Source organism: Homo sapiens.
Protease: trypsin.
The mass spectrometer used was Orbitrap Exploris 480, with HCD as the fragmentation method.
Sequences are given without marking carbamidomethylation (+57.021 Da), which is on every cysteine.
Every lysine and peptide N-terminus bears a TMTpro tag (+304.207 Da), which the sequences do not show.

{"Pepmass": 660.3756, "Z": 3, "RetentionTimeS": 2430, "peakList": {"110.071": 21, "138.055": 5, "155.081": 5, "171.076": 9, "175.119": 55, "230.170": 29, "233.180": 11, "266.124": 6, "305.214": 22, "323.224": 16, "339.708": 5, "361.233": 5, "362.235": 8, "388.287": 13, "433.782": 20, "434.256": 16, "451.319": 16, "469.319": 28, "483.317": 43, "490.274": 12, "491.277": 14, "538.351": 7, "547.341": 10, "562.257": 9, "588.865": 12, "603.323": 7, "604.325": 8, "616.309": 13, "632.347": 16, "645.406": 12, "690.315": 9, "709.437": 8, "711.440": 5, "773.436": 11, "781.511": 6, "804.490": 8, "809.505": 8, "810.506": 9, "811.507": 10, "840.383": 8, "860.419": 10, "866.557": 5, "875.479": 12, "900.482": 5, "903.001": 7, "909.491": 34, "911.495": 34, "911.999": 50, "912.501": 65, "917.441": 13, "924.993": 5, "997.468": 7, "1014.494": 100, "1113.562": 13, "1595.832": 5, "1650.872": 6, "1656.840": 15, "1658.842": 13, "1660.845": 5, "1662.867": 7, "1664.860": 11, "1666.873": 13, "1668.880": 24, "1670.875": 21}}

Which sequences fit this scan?
EKVPGGLQGSQDR, confident

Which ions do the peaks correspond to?
175.12 is y1, 562.26 is y5, 690.32 is y6, 860.42 is y8, 917.44 is y9, 1014.49 is y10, 1113.56 is y11, 773.44 is y12++, 434.26 is b1, 866.56 is b2, 433.78 is b2++, 483.32 is b3++, 588.87 is b6++, 645.41 is b7++, 709.44 is b8++, 903.00 is b12++, 997.47 is y10-NH3, 305.21 is whole tag